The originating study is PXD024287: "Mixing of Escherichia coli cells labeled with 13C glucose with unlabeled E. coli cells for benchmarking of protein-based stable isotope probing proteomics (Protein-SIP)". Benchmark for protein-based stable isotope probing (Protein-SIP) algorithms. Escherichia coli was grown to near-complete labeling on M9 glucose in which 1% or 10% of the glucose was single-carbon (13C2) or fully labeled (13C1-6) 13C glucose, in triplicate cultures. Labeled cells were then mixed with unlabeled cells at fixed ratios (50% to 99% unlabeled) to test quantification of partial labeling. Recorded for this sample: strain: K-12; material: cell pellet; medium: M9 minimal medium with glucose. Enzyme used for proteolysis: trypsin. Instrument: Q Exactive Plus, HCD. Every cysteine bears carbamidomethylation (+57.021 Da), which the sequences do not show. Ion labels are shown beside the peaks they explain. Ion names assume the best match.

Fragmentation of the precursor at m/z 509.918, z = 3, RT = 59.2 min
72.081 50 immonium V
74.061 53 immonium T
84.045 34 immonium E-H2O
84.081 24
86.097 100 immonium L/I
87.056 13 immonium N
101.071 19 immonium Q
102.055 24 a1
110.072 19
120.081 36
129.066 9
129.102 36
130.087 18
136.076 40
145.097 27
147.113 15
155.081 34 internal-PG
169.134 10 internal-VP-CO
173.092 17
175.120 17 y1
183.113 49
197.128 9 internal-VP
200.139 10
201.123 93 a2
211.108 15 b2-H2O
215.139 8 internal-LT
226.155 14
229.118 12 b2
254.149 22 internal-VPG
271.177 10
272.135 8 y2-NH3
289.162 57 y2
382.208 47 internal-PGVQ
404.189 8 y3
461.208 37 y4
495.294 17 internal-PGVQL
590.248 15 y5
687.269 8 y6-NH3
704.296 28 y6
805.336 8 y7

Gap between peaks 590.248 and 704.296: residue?
Difference 114.048, in line with asparagine (N) (residue mass 114.043).

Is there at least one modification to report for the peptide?
No reportable modification.

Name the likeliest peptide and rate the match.
1. EVPGVQLTNEGDNR	high, 99%